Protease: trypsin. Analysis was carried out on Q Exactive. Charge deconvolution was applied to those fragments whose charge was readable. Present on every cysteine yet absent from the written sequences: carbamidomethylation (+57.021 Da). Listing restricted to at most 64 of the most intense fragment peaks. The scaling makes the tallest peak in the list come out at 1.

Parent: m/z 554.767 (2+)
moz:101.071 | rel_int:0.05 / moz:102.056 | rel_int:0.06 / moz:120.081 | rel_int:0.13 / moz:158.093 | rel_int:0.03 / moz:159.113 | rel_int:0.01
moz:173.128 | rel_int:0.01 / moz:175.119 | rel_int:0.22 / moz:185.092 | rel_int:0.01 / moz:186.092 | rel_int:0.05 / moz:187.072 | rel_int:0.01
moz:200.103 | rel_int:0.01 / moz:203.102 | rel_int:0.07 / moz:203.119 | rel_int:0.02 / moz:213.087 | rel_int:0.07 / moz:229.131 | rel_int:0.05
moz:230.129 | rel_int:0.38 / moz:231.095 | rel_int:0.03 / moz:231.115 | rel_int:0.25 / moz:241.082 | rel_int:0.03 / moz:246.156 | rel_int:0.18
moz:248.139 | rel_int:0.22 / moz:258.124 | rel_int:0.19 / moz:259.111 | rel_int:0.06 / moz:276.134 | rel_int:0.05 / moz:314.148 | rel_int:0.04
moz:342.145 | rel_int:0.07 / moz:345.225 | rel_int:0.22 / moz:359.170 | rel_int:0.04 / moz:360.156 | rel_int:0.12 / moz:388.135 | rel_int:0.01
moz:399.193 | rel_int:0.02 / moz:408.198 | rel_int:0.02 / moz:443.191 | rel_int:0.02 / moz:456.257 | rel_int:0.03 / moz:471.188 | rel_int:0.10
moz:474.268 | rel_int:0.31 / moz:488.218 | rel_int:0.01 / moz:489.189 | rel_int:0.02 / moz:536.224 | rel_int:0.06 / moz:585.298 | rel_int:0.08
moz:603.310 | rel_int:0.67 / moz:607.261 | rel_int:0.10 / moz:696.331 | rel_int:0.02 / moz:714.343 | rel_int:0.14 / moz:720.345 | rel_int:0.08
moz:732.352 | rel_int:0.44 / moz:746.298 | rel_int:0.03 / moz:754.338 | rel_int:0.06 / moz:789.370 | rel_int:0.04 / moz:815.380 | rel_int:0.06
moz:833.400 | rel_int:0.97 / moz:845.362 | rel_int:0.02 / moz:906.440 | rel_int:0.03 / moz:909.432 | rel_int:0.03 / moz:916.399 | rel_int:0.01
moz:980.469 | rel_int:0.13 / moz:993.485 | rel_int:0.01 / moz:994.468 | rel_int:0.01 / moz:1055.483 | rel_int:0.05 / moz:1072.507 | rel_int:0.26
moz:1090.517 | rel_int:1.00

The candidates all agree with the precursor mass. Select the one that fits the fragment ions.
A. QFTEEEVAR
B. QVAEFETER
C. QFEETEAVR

Best fit: A
The matched b and y ions number 9 for A, 2 for B and 6 for C.

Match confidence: confident, 99%
Fragment ions: a1 = 101.071, immonium E = 102.056, immonium F = 120.081, y1-NH3 = 158.093, y1 = 175.119, y2-NH3 = 229.131, y2 = 246.156, a2 = 248.139, b2-H2O = 258.124, b2-NH3 = 259.111, b2 = 276.134, y3 = 345.225, b3-H2O = 359.170, b3-NH3 = 360.156, EEE internal = 388.135, y7-H2O++ = 408.198, y4-H2O = 456.257, y4 = 474.268, b4-H2O = 488.218, y5-H2O = 585.298, y5 = 603.310, y6-H2O = 714.343, y6 = 732.352, b6-H2O = 746.298, y7 = 833.400, b7-H2O = 845.362, b8-H2O = 916.399, y8 = 980.469